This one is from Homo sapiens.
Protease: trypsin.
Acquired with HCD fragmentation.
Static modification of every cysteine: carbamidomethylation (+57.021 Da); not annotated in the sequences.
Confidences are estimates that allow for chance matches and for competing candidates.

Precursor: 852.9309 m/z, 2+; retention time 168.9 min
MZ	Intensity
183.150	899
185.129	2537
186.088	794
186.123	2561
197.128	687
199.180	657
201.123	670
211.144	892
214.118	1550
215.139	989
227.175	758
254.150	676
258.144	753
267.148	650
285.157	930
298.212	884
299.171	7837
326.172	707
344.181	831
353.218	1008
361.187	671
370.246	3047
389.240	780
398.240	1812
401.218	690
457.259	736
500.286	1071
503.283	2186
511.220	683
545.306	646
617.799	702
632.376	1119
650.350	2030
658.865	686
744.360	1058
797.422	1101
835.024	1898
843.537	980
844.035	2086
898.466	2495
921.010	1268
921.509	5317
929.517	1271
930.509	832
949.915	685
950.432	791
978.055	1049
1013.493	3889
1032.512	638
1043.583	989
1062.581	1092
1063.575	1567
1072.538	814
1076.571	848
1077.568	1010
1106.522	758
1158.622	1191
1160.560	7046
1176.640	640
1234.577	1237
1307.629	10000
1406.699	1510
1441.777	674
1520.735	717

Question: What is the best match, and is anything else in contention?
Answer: LANVFFDTFFNIEK
Certainty: 0.99
Also possible: -

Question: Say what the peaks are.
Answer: b2 (185.129) | internal-AN (186.088) | internal-NV-CO (186.123) | internal-NV (214.118) | y2-H2O (258.144) | internal-ANV (285.157) | b3 (299.171) | internal-NVF (361.187) | a4 (370.246) | y3 (389.240) | b4 (398.240) | y4 (503.283) | internal-FFDT (511.220) | b5 (545.306) | y5 (650.350) | y6 (797.422) | y7 (898.466) | y8 (1013.493) | y9 (1160.560) | y10 (1307.629) | y11 (1406.699) | y12 (1520.735)

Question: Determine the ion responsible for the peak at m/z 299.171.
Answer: Ion: b3. m/z: 299.171. Corresponds to the first 3 residues (LAN), charge 1+.

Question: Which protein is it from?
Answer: Serine/threonine-protein phosphatase 2A regulatory subunit B'' subunit beta (PPP2R3B, Q9Y5P8), residues 463 to 476.

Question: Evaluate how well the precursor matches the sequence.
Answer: The computed m/z is 852.9352; the error is therefore -5.1 ppm.

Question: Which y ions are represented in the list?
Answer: y3, y4, y5, y6, y7, y8, y9, y10, y11 and y12.